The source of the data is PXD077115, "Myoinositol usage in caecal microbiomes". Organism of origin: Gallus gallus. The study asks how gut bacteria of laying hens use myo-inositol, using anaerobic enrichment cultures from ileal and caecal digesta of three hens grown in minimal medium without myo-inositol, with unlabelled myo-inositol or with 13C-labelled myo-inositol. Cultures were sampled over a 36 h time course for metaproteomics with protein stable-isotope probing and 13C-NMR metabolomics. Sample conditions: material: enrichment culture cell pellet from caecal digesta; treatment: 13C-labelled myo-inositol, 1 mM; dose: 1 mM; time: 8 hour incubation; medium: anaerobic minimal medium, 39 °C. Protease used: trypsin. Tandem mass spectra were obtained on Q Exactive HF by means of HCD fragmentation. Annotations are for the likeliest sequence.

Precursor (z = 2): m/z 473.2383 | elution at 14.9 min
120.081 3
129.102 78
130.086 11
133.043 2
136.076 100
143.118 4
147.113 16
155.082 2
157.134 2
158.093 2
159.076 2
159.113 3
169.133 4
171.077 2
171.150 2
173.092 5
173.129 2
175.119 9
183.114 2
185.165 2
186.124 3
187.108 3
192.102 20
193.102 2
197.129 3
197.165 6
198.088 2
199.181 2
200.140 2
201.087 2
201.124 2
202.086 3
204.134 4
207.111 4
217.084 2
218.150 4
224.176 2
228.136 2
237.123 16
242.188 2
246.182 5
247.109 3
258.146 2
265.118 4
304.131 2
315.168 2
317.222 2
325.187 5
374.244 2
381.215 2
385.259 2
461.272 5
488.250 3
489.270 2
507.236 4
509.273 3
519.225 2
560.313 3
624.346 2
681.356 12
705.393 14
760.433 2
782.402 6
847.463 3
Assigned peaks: 147.113 [y1+ +K] | 246.182 [y2+ +V] | 317.222 [y3+ +A] | 461.272 [y5+ +GS] | 681.356 [y7+ +GY] | 782.402 [y8+ +T] | 265.118 [b2+ +YT] | 129.102 [y1-H2O+] | 130.086 [y1-NH3+] | 247.109 [b2-H2O+] | 304.131 [b3-H2O+] | 237.123 [a2+] | 159.076 [internal TG] | 258.146 [internal SAV] | 315.168 [internal GSAV] | 136.076 [Imm-Y]
Peptide candidates:
  YTGYGSAVK | high, 99%
Mods: none
Chemical formula: C43H64N10O14
Theoretical neutral mass: 944.4603 Da
Error: +1.8 ppm
Explained intensity: 62%
Backbone bonds with an ion: 6 of 8
Protein match: VH1 protein (VH1, A2N883)
Neutral mass: 944.462 Da
Order not fixed by the main ion series: G3-Y4, G5-S6